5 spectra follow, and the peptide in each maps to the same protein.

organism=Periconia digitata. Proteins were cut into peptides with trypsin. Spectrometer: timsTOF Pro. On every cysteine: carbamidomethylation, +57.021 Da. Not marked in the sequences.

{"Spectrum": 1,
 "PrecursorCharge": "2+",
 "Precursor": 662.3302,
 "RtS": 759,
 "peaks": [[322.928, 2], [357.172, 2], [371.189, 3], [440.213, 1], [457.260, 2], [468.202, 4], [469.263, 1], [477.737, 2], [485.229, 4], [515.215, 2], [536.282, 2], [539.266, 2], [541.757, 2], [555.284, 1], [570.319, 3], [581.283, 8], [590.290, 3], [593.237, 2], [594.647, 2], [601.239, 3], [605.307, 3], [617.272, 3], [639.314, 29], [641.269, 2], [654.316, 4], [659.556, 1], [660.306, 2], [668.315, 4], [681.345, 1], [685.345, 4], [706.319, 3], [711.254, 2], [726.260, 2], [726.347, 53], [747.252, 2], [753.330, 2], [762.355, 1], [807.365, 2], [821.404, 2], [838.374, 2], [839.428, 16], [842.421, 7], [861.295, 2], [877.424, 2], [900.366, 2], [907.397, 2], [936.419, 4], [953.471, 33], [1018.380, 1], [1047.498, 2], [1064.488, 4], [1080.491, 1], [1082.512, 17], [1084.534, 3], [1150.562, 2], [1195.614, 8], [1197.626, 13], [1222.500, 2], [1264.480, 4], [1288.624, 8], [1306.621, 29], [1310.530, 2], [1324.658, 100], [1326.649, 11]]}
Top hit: GALENISPHTER, confident
Marked peaks: y6 726.35, y8 953.47, y5 639.31, y9 1082.51, y7 839.43, b6-NH3 581.28, b7-NH3 668.32, b7 685.35, b5 485.23, b5-NH3 468.20, b4 371.19, LEN internal 357.17, y9 2+ 541.76

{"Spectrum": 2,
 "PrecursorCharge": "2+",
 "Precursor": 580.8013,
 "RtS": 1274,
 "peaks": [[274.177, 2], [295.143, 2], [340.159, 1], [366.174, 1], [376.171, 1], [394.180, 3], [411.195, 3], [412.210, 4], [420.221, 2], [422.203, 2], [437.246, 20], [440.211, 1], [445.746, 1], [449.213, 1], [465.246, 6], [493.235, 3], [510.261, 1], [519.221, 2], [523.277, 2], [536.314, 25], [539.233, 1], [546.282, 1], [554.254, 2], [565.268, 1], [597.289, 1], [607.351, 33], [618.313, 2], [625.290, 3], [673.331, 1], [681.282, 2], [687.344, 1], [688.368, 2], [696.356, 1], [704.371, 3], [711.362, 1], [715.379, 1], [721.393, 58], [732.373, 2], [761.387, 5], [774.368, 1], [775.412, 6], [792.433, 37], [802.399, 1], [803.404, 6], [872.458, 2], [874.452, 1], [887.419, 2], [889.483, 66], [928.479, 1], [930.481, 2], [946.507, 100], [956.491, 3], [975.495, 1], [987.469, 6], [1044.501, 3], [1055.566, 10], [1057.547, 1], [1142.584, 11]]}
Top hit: DVGPANAVYVR, confident
Marked peaks: y9 946.51, y8 889.48, y6 721.39, y7 792.43, y5 607.35, y4 536.31, y3 437.25, y7-NH3 775.41, y9-NH3 2+ 465.25, y6-NH3 704.37, b7 625.29, b6 554.25, y3-NH3 420.22, b9 887.42, y8-NH3 872.46, b5-H2O 422.20, b5 440.21, GPAN internal 340.16

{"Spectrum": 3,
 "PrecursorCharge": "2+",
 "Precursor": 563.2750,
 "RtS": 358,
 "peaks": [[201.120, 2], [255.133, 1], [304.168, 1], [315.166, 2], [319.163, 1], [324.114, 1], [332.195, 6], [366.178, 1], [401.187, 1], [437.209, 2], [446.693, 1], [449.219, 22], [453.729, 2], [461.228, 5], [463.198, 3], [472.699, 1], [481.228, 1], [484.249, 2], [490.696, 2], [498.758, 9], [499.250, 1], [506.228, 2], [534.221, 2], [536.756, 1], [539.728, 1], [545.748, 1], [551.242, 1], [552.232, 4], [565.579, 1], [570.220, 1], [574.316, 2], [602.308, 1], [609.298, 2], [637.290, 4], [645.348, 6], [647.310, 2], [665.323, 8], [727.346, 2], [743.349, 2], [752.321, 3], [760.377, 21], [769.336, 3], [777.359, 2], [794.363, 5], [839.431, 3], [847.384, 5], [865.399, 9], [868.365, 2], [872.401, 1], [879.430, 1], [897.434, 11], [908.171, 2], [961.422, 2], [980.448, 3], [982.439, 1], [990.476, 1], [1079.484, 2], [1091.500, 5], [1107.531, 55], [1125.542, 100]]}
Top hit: EVHDALEANK, confident
Marked peaks: prec 1125.54, y8 2+ 449.22, y7 760.38, y8 897.43, y9 2+ 498.76, b8 865.40, b6 665.32, y6 645.35, y3 332.20, b8-H2O 847.38, b7 794.36, y4 461.23, b5 552.23, b4-H2O 463.20, b6-H2O 647.31, b9-H2O 961.42, HDAL internal 437.21, y3-NH3 315.17, y5 574.32, y7-NH3 743.35, a2 201.12, b5-H2O 534.22, b9-H2O 2+ 481.23, y8-H2O 879.43, b3 366.18

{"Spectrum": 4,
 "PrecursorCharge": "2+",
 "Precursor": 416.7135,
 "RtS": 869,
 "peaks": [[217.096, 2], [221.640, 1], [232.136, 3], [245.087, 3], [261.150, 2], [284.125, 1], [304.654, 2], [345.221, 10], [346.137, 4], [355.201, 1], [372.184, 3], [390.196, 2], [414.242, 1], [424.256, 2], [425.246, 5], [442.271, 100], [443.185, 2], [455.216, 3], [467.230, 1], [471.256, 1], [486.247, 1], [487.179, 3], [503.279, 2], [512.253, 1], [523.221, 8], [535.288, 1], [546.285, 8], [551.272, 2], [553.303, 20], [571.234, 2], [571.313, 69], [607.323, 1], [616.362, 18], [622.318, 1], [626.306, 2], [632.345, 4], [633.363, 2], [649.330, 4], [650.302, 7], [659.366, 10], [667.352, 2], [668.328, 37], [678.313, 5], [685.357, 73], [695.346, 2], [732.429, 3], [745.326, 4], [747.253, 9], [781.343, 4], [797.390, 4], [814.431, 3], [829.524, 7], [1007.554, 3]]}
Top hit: FNEPLGR, confident
Marked peaks: y4 442.27, y6 685.36, y5 571.31, y6-NH3 668.33, y5-H2O 553.30, y3 345.22, y4-NH3 425.25, y2 232.14, b2-NH3 245.09, y6-H2O 667.35, y4 2+ 221.64

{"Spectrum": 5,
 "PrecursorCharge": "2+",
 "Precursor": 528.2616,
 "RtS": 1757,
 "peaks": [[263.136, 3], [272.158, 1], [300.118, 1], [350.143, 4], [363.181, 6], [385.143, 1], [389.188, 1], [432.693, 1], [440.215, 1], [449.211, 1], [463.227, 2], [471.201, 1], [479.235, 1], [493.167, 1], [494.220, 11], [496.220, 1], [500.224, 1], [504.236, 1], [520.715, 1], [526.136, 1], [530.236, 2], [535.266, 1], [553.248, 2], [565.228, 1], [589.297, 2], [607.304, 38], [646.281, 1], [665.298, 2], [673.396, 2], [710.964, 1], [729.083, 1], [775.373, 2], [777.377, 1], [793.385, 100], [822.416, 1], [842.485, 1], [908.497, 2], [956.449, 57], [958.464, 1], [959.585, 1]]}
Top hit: VYWLMSEK, confident
Marked peaks: y6 793.39, y7 956.45, y5 607.30, y4 494.22, y3 363.18, YW internal 350.14, b2 263.14, y5-H2O 589.30, YWL internal 463.23, y6-H2O 775.37, b3 449.21

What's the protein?
Uncharacterized protein (PDIGIT_LOCUS10659, A0A9W4UJW8).

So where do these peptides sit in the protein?
DVGPANAVYVR (39-49), EVHDALEANK (69-78), GALENISPHTER (93-104), VYWLMSEK (121-128), FNEPLGR (349-355).

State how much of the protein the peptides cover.
11%, that is 48 of 447 residues.